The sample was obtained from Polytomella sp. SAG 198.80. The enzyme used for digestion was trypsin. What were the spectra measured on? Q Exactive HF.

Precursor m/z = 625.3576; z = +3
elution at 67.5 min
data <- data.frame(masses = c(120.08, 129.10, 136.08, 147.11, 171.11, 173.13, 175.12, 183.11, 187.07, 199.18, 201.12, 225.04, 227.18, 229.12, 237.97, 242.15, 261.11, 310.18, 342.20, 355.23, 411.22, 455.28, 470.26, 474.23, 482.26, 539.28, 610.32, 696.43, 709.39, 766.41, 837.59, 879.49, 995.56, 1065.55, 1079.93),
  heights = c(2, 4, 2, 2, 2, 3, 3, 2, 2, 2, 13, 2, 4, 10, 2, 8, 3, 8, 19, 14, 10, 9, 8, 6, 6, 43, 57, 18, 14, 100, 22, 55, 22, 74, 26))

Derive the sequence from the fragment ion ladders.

Taking the precursor at m/z 625.3576 with its charge of 3+, we get a neutral mass of 1873.051 Da.

Starting from water plus a proton (19.018), the y series reads from the C-terminus:
y1 147.11: +128.09 = K
y2 310.18: +163.07 = Y
y3 411.22: +101.04 = T
y4 482.26: +71.04 = A
y5 539.28: +57.02 = G
y6 610.32: +71.04 = A
y7 709.39: +99.07 = V
y8 766.41: +57.02 = G
y9 879.49: +113.08 = L/I
y ion 1065.55: +186.06 = maybe W, or A + D, or E + G; order not shown
Step from the final y ion to the whole peptide (MH+): 808.51 = a gap that this step does not resolve

b ladder as read from the N-terminus, with a proton (1.007) as the base:
b2 229.12: +228.11 = maybe D + L/I, or E + V, or M + P; order not shown
b3 342.20: +113.08 = L/I
b4 455.28: +113.08 = L/I
b6 696.43: +241.15 = maybe L/I + Q; order not shown

b 696.43 plus y 1065.55 differs from the neutral mass plus two protons by 113.09 = L/I

What the steps support is <gap 228.11>LL<gap 241.15>L<gap 186.06>LGVAGATYK; they leave the rest open. Each L may be isoleucine.

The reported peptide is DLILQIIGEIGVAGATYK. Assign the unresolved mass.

DL accounts for the 228.11 gap (calc. 228.111).
QI accounts for the 241.15 gap (calc. 241.143).
GE accounts for the 186.06 gap (calc. 186.064).
Calculated mass 1873.056 Da; observed 1873.051 Da.

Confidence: 0.99
Assignments: y1-H2O = 129.10, immonium Y = 136.08, y1 = 147.11, int(IG) = 171.11, int(GE) = 187.07, int(LI-CO) = 199.18, a2 = 201.12, int(LI) = 227.18, b2 = 229.12, int(LQ) = 242.15, y2 = 310.18, b3 = 342.20, int(ILQ) = 355.23, y3 = 411.22, b4 = 455.28, y4 = 482.26, y5 = 539.28, y6 = 610.32, b6 = 696.43, y7 = 709.39, y8 = 766.41, y9 = 879.49, y11 = 1065.55